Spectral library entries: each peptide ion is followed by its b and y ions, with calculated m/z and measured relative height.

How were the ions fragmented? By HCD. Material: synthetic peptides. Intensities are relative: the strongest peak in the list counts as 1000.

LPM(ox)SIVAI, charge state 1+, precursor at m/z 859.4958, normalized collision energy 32
211.144 | 110 b2
302.207 | 20 y3
358.180 | 120 b3
445.212 | 1000 b4
558.296 | 510 b5
657.364 | 430 b6
728.401 | 180 b7
746.412 | 150 y7

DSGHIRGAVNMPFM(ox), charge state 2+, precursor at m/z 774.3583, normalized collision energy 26
166.053 | 164 y1
313.122 | 82 y2
397.147 | 49 b4
410.174 | 1000 y3
504.254 | 180 b10^2
510.231 | 33 b5
541.215 | 131 y4
569.775 | 229 b11^2
618.301 | 131 b12^2
644.818 | 16 y11^2
655.258 | 33 y5
666.332 | 33 b6
691.835 | 148 b13^2
716.845 | 33 y13^2
754.326 | 16 y6
794.390 | 66 b8
893.459 | 131 b9
1007.502 | 148 b10
1038.486 | 33 y9
1138.542 | 590 b11
1151.570 | 33 y10
1382.663 | 16 b13

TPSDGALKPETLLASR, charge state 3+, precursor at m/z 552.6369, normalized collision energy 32
175.119 | 60 y1
199.108 | 320 b2
223.640 | 20 y4^2
262.151 | 40 y2
286.140 | 40 b3
333.188 | 170 y3
401.167 | 50 b4
434.232 | 10 b9^2
443.753 | 390 y8^2
446.272 | 270 y4
498.753 | 20 b10^2
507.801 | 160 y9^2
529.225 | 70 b6
549.277 | 10 b11^2
559.356 | 140 y5
564.343 | 40 y10^2
599.861 | 30 y11^2
628.372 | 290 y12^2
642.309 | 50 b7
660.404 | 290 y6
685.886 | 290 y13^2
729.402 | 860 y14^2
770.404 | 30 b8
777.928 | 190 y15^2
789.446 | 130 y7
886.499 | 1000 y8
1014.594 | 100 y9
1127.678 | 30 y10

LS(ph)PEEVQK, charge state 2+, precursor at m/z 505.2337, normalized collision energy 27
147.113 | 130 y1
275.171 | 90 y2
281.090 | 480 b2
365.193 | 360 y6^2
374.240 | 90 y3
503.282 | 140 y4
632.325 | 160 y5
636.228 | 20 b5
729.378 | 1000 y6
896.376 | 110 y7

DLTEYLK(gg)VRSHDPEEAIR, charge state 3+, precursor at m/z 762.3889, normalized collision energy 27
175.119 | 80 y1
229.118 | 340 b2
330.166 | 180 b3
459.209 | 120 b4
483.736 | 50 y8^2
605.302 | 190 y10^2
622.272 | 90 b5
654.836 | 320 y11^2
714.378 | 890 y6
728.881 | 70 b11^2
775.905 | 590 y12^2
786.394 | 420 b12^2
829.405 | 90 y7
832.447 | 720 y13^2
913.979 | 1000 y14^2
977.494 | 80 b7
978.500 | 790 y15^2
1029.024 | 1000 y16^2
1053.496 | 90 y9

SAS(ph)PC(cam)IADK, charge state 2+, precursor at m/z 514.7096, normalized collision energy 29
147.113 | 230 y1
159.076 | 340 b2
262.140 | 130 y2
303.649 | 10 y5^2
326.075 | 160 b3
333.177 | 230 y3
352.176 | 440 y6^2
435.675 | 20 y7^2
446.261 | 220 y4
471.194 | 20 y8^2
606.292 | 220 y5
703.344 | 1000 y6
870.343 | 220 y7

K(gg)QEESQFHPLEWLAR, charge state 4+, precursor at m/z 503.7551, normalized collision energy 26
175.119 | 100 y1
246.156 | 840 y2
273.163 | 80 y4^2
315.148 | 90 b4^2
358.664 | 100 b5^2
359.240 | 580 y3
371.204 | 250 b2
500.246 | 360 b3
545.319 | 460 y4
584.817 | 360 y9^2
629.289 | 230 b4
648.846 | 310 y10^2
669.826 | 280 b10^2
692.362 | 1000 y11^2
734.347 | 740 b11^2
756.883 | 380 y12^2
821.405 | 330 y13^2
827.386 | 220 b12^2
884.499 | 500 y7

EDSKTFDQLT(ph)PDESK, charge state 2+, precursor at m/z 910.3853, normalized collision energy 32
147.113 | 70 y1
234.145 | 270 y2
363.187 | 160 y3
460.204 | 80 b4
478.214 | 60 y4
499.216 | 50 y8^2
561.251 | 120 b5
575.267 | 1000 y5
708.320 | 50 b6
744.835 | 50 y12^2
756.281 | 90 y6
788.351 | 200 y13^2
823.347 | 170 b7
869.365 | 80 y7
1064.490 | 50 b9
1112.451 | 120 y9
1259.519 | 100 y10
1360.567 | 160 y11

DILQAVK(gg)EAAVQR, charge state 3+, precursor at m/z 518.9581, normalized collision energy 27
175.119 | 100 y1
201.627 | 30 y3^2
229.118 | 750 b2
237.145 | 20 y4^2
272.664 | 20 y5^2
303.178 | 230 y2
342.202 | 180 b3
402.246 | 350 y3
441.756 | 20 b7^2
458.254 | 580 y7^2
470.261 | 70 b4
473.283 | 590 y4
506.277 | 20 b8^2
507.788 | 290 y8^2
541.298 | 190 b5
541.796 | 60 b9^2
543.307 | 500 y9^2
544.320 | 510 y5
607.336 | 290 y10^2
640.366 | 90 b6
663.878 | 1000 y11^2
673.363 | 440 y6
882.504 | 10 b7
915.501 | 150 y7
1011.547 | 10 b8
1014.569 | 60 y8
1085.606 | 140 y9

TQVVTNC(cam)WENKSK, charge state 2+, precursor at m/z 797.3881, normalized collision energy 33
147.113 | 60 y1
230.114 | 1000 b2
234.145 | 90 y2
329.182 | 410 b3
428.250 | 70 b4
476.283 | 80 y4
583.767 | 80 y9^2
682.835 | 80 y11^2
791.405 | 80 y6
951.435 | 70 y7
1065.478 | 120 y8
1166.526 | 370 y9
1265.594 | 250 y10
1364.663 | 220 y11

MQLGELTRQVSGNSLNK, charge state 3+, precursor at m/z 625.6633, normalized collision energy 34
147.113 | 290 y1
260.106 | 870 b2
261.156 | 510 y2
373.190 | 80 b3
374.240 | 90 y3
461.272 | 80 y4
551.802 | 40 y10^2
575.315 | 20 y5
578.811 | 30 b10^2
602.326 | 80 y11^2
622.327 | 30 b11^2
632.336 | 100 y6
658.868 | 150 y12^2
672.339 | 20 b6
719.368 | 210 y7
723.389 | 80 y13^2
751.900 | 790 y14^2
808.442 | 1000 y15^2
818.437 | 40 y8
872.471 | 200 y16^2
929.487 | 30 b8
946.495 | 40 y9
1057.546 | 30 b9
1156.614 | 50 b10
1203.644 | 20 y11
1243.646 | 70 b11
1316.728 | 20 y12

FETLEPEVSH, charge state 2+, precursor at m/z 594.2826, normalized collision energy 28
156.077 | 100 y1
243.109 | 150 y2
277.118 | 580 b2
284.640 | 20 y5^2
342.177 | 60 y3
378.166 | 230 b3
405.703 | 10 y7^2
456.227 | 50 y8^2
471.220 | 40 y4
491.250 | 40 b4
568.273 | 1000 y5
620.293 | 50 b5
697.315 | 250 y6
810.399 | 190 y7
911.447 | 560 y8
1040.490 | 50 y9